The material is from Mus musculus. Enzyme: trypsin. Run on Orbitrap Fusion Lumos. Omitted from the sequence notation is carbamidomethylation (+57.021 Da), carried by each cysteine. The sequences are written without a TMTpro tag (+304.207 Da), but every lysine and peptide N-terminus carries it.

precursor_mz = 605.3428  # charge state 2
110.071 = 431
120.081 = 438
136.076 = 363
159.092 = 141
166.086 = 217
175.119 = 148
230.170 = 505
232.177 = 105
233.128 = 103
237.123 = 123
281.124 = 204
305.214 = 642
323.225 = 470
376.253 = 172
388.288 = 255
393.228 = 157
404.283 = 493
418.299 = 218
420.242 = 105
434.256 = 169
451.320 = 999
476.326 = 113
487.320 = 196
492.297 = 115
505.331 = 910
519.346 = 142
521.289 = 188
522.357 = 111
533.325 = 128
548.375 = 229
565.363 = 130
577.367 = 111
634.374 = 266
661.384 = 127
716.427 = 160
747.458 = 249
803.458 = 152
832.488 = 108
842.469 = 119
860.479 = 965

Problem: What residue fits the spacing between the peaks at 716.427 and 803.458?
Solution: It works out to 87.031, which fits serine (S) (residue mass 87.032).

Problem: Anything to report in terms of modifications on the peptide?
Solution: No modifications to list.

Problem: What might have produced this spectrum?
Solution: VTPGGSGLAF
P(correct): 0.99

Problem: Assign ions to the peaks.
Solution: 860.479: b7+ | 505.331: b2+ | 305.214: intact tag | 404.283: b1+ | 120.081: imm(F) | 166.086: y1+ | 487.320: b2-H2O+ | 716.427: b5+ | 803.458: b6+ | 237.123: y2+ | 842.469: b7-H2O+ | 832.488: a7+

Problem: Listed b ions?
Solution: b1, b2, b5, b6 and b7.